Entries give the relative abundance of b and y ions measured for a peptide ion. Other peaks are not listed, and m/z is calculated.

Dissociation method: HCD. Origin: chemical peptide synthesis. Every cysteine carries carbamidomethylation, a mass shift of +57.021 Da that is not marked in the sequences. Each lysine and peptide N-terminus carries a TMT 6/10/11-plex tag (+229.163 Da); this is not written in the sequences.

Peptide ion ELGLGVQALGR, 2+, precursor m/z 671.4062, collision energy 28
175.119 380 y1+
232.140 140 y2+
345.224 70 y3+
359.213 999 b1+
416.262 120 y4+
472.297 440 b2+
529.318 200 b3+
544.320 110 y5+
642.402 230 b4+
643.389 120 y6+
699.424 130 b5+
700.410 250 y7+
798.492 140 b6+
813.494 50 y8+
870.516 210 y9+
926.551 100 b7+
983.600 240 y10+
997.588 80 b8+
1110.672 50 b9+
1167.693 40 b10+

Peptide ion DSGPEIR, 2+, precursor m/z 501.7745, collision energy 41
175.119 999 y1+
288.203 919 y2+
345.197 280 b1+
432.229 170 b2+
489.251 709 b3+
514.298 30 y4+
571.320 90 y5+
586.303 100 b4+
658.352 719 y6+
715.346 869 b5+
828.430 40 b6+

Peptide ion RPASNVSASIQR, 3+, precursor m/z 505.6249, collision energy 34
175.119 579 y1+
193.639 70 b1++
277.684 30 b3++
287.669 10 y5++
303.178 80 y2+
321.200 70 b4++
331.185 10 y6++
378.222 400 b5++
386.271 40 b1+
416.262 90 y3+
427.756 210 b6++
471.272 290 b7++
503.294 360 y4+
506.790 370 b8++
550.307 999 b9++
565.302 20 y11++
574.331 400 y5+
606.849 240 b10++
641.393 20 b4+
661.363 829 y6+
670.878 220 b11++
755.436 80 b5+
760.431 110 y7+
854.505 20 b6+
874.474 50 y8+
941.537 20 b7+
961.506 30 y9+
1012.574 10 b8+
1099.606 60 b9+
1129.596 40 y11+
1212.690 20 b10+

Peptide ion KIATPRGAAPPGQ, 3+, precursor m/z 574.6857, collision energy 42
147.076 410 y1+
204.098 150 y2+
294.218 240 b1++
301.151 549 y3+
350.760 120 b2++
386.278 220 b3++
398.203 729 y4+
436.802 330 b4++
485.328 20 b5++
563.379 110 b6++
587.428 140 b1+
591.890 140 b7++
627.408 589 b8++
662.927 999 b9++
700.512 40 b2+
711.453 120 b10++
759.980 40 b11++
771.549 60 b3+
788.490 90 b12++
850.453 70 y9+
872.597 100 b4+
951.501 20 y10+
1022.538 60 y11+
1135.622 50 y12+

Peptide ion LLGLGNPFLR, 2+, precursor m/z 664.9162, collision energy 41
175.119 699 y1+
288.203 80 y2+
343.254 619 b1+
435.271 20 y3+
456.338 280 b2+
513.360 340 b3+
532.324 300 y4+
626.444 250 b4+
646.367 40 y5+
683.465 390 b5+
703.389 150 y6+
797.508 999 b6+
816.473 60 y7+
873.494 380 y8+
894.561 40 b7+
986.578 450 y9+
1041.629 70 b8+

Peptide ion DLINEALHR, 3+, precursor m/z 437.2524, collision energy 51
156.593 20 y2++
175.119 230 y1+
312.178 70 y2+
345.197 999 b1+
425.262 40 y3+
458.281 250 b2+
496.299 30 y4+
571.365 40 b3+
685.408 20 b4+

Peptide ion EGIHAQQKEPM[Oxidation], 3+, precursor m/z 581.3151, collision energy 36
166.053 170 y1+
263.106 639 y2+
333.692 999 b4++
359.213 70 b1+
369.211 300 b5++
416.234 170 b2+
433.240 320 b6++
497.269 160 b7++
529.318 859 b3+
663.856 20 y9++
666.377 250 b4+
675.898 100 b8++
737.414 110 b5+
740.420 180 b9++
749.406 50 y4+
865.473 30 b6+
877.465 30 y5+
993.531 10 b7+
1005.524 10 y6+
1076.561 10 y7+

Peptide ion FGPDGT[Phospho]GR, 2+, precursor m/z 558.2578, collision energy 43
175.119 799 y1+
232.140 480 y2+
377.239 460 b1+
434.260 629 b2+
646.340 999 b4+
703.361 150 b5+

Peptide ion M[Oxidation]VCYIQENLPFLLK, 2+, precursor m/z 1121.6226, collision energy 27
376.276 889 y1+
377.206 280 b1+
476.274 230 b2+
489.360 400 y2+
602.444 220 y3+
636.305 130 b3+
749.512 20 y4+
799.368 170 b4+
846.565 999 y5+
912.452 270 b5+
933.523 10 y13++
959.649 140 y6+
1040.511 120 b6+
1073.692 220 y7+
1169.553 110 b7+
1202.735 130 y8+
1283.596 90 b8+
1330.793 170 y9+
1396.680 250 b9+
1443.877 70 y10+
1606.941 30 y11+
1640.801 20 b11+
1766.971 30 y12+
1866.040 20 y13+
1866.969 30 b13+

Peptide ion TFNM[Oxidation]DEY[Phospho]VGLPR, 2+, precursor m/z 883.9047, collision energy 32
175.119 340 y1+
272.172 999 y2+
331.218 330 b1+
385.256 120 y3+
442.277 180 y4+
478.286 190 b2+
541.346 60 y5+
592.329 210 b3+
739.365 40 b4+
784.375 150 y6+
854.392 200 b5+
913.418 370 y7+
983.434 80 b6+
1028.445 110 y8+
1175.480 30 y9+
1289.523 40 y10+
1325.532 30 b8+
1382.554 60 b9+
1436.592 50 y11+
1495.638 120 b10+
1592.691 50 b11+

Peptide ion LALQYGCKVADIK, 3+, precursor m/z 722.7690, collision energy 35
343.254 450 b1+
376.276 430 y1+
414.291 410 b2+
489.360 999 y2+
527.375 300 b3+
566.379 60 y6++
604.387 150 y3+
646.394 60 y7++
655.434 330 b4+
674.905 260 y8++
675.424 420 y4+
696.907 300 b8++
746.442 200 b9++
756.436 310 y9++
774.492 190 y5+
781.960 110 b10++
818.497 130 b5+
820.466 240 y10++
839.474 889 b11++
875.519 50 b6+
877.008 240 y11++
896.016 110 b12++
912.526 490 y12++
1035.549 50 b7+
1291.781 40 y7+
1348.802 70 y8+
1511.866 30 y9+